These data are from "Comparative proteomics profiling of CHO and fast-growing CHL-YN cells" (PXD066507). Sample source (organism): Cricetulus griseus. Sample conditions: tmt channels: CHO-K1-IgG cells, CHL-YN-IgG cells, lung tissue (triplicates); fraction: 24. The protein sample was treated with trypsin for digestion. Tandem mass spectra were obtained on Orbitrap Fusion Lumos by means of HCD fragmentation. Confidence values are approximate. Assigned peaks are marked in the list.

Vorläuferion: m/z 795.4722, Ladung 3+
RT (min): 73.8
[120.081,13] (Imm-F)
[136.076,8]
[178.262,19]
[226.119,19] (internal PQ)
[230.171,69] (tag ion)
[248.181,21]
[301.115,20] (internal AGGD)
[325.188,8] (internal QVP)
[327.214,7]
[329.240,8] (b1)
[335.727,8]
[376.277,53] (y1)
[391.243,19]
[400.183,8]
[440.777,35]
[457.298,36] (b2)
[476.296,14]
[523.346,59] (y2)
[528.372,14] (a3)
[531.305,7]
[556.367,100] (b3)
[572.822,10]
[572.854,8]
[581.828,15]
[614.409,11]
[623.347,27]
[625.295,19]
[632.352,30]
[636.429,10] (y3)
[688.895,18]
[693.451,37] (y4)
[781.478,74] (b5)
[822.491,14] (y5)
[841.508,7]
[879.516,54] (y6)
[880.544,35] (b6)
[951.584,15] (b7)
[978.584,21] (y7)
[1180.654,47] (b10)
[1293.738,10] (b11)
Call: (tmt)-VQVPQVAGGDLLVGEGIFK(tmt)
Confidence: 99%
Could also be: n/a
Modifications: a TMT 6/10/11-plex tag on the N-terminus and a TMT 6/10/11-plex tag on K19
Formula: C104[13C]8H184N24[15N]2O30
Calculated monoisotopic mass: 2383.3881 Da
Mass error: +2.8 ppm
Bond coverage: 15 of 18
Neutral mass: 2383.395 Da